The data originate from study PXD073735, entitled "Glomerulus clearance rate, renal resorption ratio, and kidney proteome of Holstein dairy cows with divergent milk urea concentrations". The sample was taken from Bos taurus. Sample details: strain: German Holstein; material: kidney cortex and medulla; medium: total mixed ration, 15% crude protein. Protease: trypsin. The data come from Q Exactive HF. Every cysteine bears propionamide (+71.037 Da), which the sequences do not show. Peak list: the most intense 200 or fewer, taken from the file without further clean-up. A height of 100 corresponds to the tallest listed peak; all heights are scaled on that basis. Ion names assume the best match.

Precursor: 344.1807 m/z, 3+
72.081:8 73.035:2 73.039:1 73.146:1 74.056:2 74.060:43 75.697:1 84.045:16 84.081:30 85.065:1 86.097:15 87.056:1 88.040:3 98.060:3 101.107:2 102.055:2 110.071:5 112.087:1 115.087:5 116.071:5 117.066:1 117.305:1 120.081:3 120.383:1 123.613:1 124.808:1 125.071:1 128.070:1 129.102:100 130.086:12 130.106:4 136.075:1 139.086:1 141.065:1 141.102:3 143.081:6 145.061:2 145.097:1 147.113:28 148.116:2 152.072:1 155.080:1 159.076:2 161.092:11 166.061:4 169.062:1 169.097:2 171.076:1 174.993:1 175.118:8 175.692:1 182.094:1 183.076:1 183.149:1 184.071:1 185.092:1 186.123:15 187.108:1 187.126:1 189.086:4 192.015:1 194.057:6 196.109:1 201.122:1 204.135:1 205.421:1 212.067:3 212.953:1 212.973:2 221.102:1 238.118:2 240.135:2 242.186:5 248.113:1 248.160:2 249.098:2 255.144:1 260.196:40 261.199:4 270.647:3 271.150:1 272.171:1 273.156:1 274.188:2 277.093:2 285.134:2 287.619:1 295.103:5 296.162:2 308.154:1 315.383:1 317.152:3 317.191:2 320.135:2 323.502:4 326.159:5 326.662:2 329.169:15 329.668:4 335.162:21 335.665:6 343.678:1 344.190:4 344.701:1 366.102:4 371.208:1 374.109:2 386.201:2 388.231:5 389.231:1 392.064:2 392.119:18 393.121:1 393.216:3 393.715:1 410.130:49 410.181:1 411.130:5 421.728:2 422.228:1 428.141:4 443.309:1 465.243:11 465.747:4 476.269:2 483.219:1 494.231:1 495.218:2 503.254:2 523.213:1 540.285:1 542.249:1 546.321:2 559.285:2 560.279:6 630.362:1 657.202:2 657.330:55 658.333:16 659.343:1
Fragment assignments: V immonium = 72.081; a1 = 74.060; K-NH3 immonium = 84.081; N immonium = 87.056; D immonium = 88.040; K immonium = 101.107; R-NH3 immonium = 112.087; a2 = 161.092; b2-H2O = 171.076; y1 = 175.118; b2 = 189.086; internal SGK-H2O = 255.144; internal SGK = 273.156; y2 = 274.188; y6++ = 329.169; y6++ isotope = 329.668; y3 = 388.231; y3 isotope = 389.231; y7++ = 393.216; y7++ isotope = 393.715; y8++ = 421.728; y8++ isotope = 422.228; y9++ = 465.243; y9++ isotope = 465.747; internal PGDNV = 483.219; y4 = 503.254; y5 = 560.279; y6 = 657.330; y6 isotope = 658.333
Leading candidate: TSGKPGDNVR (99%)
Chemical formula: C41H71N15O16
Monoisotopic mass: 1029.5203 Da
Precursor error: -0.0 ppm
Explained intensity: 32%
Cleavages seen: 9 of 9
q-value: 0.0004
From protein: Succinyl-CoA:3-ketoacid-coenzyme A transferase (OXCT1, A0A3Q1LIX4)
Protein positions: 293-302
Measured neutral mass: 1029.520 Da
Stretches of unproven order: none